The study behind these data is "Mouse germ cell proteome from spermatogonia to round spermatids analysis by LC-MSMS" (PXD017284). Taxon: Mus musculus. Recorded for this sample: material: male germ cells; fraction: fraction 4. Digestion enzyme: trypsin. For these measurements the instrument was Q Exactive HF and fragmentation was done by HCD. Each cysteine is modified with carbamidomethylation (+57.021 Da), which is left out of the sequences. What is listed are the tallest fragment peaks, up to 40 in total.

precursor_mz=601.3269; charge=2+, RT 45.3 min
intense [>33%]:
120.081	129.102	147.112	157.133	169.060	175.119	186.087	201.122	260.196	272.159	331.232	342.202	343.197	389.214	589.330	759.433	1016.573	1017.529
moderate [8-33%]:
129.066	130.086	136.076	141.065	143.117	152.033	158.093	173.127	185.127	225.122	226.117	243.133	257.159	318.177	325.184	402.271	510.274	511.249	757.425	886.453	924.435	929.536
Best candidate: GQSGLGLSLAGNK
Confidence: 0.99
Mods: none
Explained intensity: 49%
Protein match: Multiple PDZ domain protein (Mpdz, Q8VBX6)
Measured neutral mass: 1200.639 Da
Fragment annotation:
129.102 y1-H2O
130.086 y1-NH3
147.112 y1
158.093 a2
169.060 b2-NH3
186.087 b2
272.159 int(SLA)
318.177 y3
343.197 y7-NH3++
389.214 y4
589.330 y6
759.433 y8
929.536 y10
1016.573 y11